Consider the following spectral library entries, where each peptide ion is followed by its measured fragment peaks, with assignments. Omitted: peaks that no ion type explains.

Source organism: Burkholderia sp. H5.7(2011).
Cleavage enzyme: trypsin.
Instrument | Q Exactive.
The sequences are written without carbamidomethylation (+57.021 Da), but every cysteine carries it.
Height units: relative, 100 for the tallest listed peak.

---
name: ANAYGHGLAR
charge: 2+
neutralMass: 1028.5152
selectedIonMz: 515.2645
mz: [86.097, 110.072, 136.076, 157.134, 158.093, 169.061, 175.119, 185.129, 186.088, 257.124, 277.164, 305.675, 387.207, 416.262, 422.725, 479.749, 553.323, 610.342, 773.407, 844.446]
relInt: [72, 17, 26, 14, 20, 14, 55, 26, 89, 43, 22, 18, 29, 36, 28, 14, 28, 100, 58, 43]
label: ["immonium L/I", "immonium H", "immonium Y", "LA-CO internal", "a2", "b2-NH3", "y1", "LA internal", "b2", "b3", "y5^2", "y6^2", "y7^2", "y4", "y8^2", "y9^2", "y5", "y6", "y7", "y8"]
P(correct): 0.99

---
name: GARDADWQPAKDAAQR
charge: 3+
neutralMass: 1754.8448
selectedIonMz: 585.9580
mz: [141.103, 159.091, 169.097, 175.119, 315.144, 344.691, 374.214, 377.665, 386.673, 428.736, 445.252, 450.706, 484.254, 560.280, 577.294, 580.281, 688.376, 759.413, 772.338, 839.437, 856.465, 872.403, 900.395]
relInt: [8, 33, 8, 16, 5, 6, 4, 7, 16, 33, 25, 6, 8, 30, 4, 11, 24, 21, 36, 5, 100, 11, 53]
label: ["PA-CO internal", "immonium W", "PA internal", "y1", "WQ internal", "y6^2", "y3", "b7-H2O^2", "b7^2", "y8^2", "y4", "b8^2", "y9-NH3^2", "y5", "y10-NH3^2", "parent-NH3^3", "y6", "y7", "b7", "y8-NH3", "y8", "a8", "b8"]
P(correct): 0.99

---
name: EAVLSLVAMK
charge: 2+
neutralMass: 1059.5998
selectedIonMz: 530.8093
mz: [84.045, 84.081, 86.097, 102.056, 104.053, 129.103, 130.087, 143.118, 147.113, 171.113, 173.092, 173.128, 183.077, 185.165, 201.087, 201.122, 213.159, 278.154, 282.145, 300.156, 300.192, 349.191, 371.230, 448.260, 561.344, 648.376, 761.459, 860.529]
relInt: [7, 11, 100, 9, 4, 15, 6, 8, 18, 4, 27, 6, 16, 14, 38, 10, 6, 16, 10, 10, 11, 30, 15, 16, 18, 71, 45, 13]
label: ["immonium E-H2O", "immonium K-NH3", "immonium L/I", "a1", "immonium M", "y1-H2O", "y1-NH3", "AV-CO internal", "y1", "AV internal", "a2", "LS-CO internal", "b2-H2O", "VL-CO internal", "b2", "LS internal", "VL internal", "y2", "b3-H2O", "b3", "VLS internal", "y3", "AVLS internal", "y4", "y5", "y6", "y7", "y8"]
P(correct): 0.99

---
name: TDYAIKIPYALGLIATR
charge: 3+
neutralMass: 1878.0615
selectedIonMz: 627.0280
mz: [136.075, 175.118, 347.201, 460.286, 564.266, 573.365, 630.394, 743.469, 1074.626]
relInt: [41, 10, 23, 46, 14, 13, 100, 13, 36]
label: ["immonium Y", "y1", "y3", "y4", "b5", "y5", "y6", "y7", "y10"]
P(correct): 0.99

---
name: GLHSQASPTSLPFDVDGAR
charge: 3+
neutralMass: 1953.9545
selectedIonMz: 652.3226
mz: [143.117, 175.119, 201.123, 217.133, 245.128, 256.128, 303.176, 308.169, 360.153, 418.202, 438.712, 474.728, 517.267, 523.264, 594.292, 632.298, 663.320, 681.327, 779.365, 861.421, 876.417, 948.451, 966.466, 1061.516, 1079.538]
relInt: [7, 14, 8, 13, 7, 9, 29, 11, 9, 8, 30, 9, 15, 4, 13, 30, 13, 29, 25, 7, 100, 24, 12, 7, 7]
label: ["a2", "y1", "SL internal", "PF-CO internal", "PF internal", "ASP internal", "y3", "b3", "PFD internal", "y4", "y8^2", "b10-H2O^2", "y5", "b5", "b6", "y6", "b7-H2O", "b7", "y7", "b9-H2O", "y8", "b10-H2O", "b10", "b11-H2O", "b11"]
P(correct): 0.99